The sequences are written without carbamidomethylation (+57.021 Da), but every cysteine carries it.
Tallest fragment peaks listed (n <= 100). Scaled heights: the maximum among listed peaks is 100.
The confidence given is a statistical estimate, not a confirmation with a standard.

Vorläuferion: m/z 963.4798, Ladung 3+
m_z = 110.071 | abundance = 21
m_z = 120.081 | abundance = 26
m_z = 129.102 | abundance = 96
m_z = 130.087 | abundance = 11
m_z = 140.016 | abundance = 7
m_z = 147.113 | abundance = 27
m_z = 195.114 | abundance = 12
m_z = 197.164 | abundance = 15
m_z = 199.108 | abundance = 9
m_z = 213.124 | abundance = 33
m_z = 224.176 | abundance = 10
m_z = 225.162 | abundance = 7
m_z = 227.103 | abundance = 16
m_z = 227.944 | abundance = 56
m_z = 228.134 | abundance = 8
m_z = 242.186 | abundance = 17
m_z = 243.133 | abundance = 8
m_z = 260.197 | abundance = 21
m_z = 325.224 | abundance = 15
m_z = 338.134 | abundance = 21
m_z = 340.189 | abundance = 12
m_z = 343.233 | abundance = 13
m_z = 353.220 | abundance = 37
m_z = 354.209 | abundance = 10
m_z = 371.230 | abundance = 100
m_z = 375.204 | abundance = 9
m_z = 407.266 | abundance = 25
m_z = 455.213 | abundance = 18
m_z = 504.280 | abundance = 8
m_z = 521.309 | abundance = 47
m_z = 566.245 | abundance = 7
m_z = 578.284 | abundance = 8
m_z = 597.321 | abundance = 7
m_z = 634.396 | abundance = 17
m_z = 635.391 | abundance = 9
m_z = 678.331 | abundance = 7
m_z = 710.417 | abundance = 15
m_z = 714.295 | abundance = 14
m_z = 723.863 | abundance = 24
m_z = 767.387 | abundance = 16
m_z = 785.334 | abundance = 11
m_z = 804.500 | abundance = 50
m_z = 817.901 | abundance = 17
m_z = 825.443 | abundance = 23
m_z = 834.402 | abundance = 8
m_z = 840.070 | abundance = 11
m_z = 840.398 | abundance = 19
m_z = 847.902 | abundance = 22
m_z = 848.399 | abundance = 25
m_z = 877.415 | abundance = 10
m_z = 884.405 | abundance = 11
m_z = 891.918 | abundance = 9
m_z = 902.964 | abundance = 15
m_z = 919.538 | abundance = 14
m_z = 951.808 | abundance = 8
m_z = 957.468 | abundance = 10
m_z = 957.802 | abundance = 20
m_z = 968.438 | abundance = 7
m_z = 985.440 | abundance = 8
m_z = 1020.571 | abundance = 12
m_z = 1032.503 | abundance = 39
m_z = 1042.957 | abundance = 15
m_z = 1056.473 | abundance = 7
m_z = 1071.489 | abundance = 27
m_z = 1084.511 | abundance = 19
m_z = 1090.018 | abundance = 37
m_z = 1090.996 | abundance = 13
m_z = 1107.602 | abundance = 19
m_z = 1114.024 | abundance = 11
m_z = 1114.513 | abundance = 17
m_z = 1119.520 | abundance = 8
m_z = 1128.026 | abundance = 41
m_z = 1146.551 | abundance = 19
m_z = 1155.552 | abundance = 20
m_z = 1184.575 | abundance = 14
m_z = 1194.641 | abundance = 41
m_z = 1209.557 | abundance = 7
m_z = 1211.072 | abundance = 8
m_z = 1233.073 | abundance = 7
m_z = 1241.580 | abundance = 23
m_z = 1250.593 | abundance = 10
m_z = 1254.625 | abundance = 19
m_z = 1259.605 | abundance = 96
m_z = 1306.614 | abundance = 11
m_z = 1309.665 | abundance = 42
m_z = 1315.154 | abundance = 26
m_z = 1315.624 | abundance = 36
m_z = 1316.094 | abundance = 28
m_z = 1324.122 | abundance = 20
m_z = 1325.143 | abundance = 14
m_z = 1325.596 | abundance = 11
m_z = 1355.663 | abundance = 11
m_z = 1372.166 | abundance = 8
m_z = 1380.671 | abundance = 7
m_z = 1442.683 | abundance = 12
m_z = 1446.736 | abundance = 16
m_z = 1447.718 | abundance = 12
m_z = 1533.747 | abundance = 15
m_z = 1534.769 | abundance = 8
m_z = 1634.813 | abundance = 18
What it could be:
1. KIEPELDGSDAVTSHDSSTN(deam)GLINFIK	0.99
Chemical formula: C124H198N32O47
Theoretical neutral mass: 2887.4087 Da
Precursor mass error: +3.1 ppm
Explained intensity: 79%
Order not shown by the fragments: G8-D10
Peak identities: 110.07 Imm-H | 120.08 Imm-F | 129.10 y1-H2O+ | 130.09 y1-NH3+ | 147.11 y1+ | 199.11 internal EP-CO | 224.18 b2-H2O+ | 225.16 b2-NH3+ | 227.10 internal EP | 228.13 internal IN | 242.19 b2+ | 243.13 internal IE | 260.20 y2+ | 340.19 internal IEP | 343.23 a3+ | 353.22 b3-H2O+ | 354.21 b3-NH3+ | 371.23 b3+ | 375.20 internal INF | 407.27 y3+ | 455.21 internal PELD | 504.28 y4-NH3+ | 521.31 y4+ | 578.28 b11++ | 597.32 b5+ | 634.40 y5+ | 678.33 b13++ | 710.42 b6+ | 723.86 y13++ | 767.39 y14++ | 804.50 y7+ | 817.90 y15++ | 825.44 b7+ | 840.07 y24+++ | 840.40 y24+++ M+1 | 847.90 b16++ | 848.40 b16++ M+1 | 902.96 y17++ | 919.54 y8+ | 957.47 prec-H2O+++ | 957.80 prec-NH3+++ | 985.44 b19++ | 1020.57 y9+ | 1032.50 y20++ | 1042.96 b20++ | 1071.49 b21++ | 1084.51 b10+ | 1090.02 y21++ | 1107.60 y10+ | 1119.52 b22-NH3++ | 1128.03 b22++ | 1146.55 y22++ | 1155.55 b11+ | 1184.58 b23++ | 1194.64 y11+ | 1211.07 y23++ | 1233.07 b24-NH3++ | 1241.58 b24++ | 1250.59 y24-H2O++ | 1254.63 b12+ | 1259.61 y24++ | 1306.61 b25-NH3++ | 1309.67 y12+ | 1315.62 y25-NH3++ | 1324.12 y25++ | 1355.66 b13+ | 1372.17 y26-NH3++ | 1380.67 y26++ | 1442.68 b14+ | 1446.74 y13+ | 1533.75 y14+ | 1634.81 y15+

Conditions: Species in the dataset: Mus musculus and Heterocephalus glaber. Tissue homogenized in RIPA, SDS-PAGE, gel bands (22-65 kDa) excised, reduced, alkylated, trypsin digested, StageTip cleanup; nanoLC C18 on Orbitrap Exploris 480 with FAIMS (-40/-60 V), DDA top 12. The sample: extract: in-gel tryptic digest. Proteins were proteolysed with trypsin. For these measurements the instrument was Orbitrap Exploris 480 and fragmentation was done by HCD.